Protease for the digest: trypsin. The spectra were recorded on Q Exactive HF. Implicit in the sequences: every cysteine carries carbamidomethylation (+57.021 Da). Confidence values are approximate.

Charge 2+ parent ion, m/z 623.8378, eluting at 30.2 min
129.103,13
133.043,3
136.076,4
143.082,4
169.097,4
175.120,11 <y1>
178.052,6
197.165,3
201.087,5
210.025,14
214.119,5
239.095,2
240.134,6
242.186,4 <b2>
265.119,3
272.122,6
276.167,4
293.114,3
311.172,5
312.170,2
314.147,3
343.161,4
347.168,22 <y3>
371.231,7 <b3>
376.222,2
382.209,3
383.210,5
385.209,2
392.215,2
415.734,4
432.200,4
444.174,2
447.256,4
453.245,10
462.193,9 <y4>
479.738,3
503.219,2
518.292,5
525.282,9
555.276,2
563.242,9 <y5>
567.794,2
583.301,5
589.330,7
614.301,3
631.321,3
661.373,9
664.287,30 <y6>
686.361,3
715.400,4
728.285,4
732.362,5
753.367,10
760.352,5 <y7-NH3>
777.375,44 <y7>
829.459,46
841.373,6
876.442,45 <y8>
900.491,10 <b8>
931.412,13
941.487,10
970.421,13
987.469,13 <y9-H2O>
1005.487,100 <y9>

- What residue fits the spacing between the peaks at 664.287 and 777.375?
  For a gap of 113.088, the match is leucine or isoleucine (L/I), with residue mass 113.084.

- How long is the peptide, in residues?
  Number of residues: 11.

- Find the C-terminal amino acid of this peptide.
  It is arginine (R).

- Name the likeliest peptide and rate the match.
  LKEVLTTN[Deamidated]GDR
Confidence: very high

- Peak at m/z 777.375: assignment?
  That peak, m/z 777.375, is y7: the last 7 residues (LTTNGDR), charge 1+.

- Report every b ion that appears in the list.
  b2, b3 and b8.

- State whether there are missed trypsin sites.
  Cleavage was missed after K2, for a total of 1.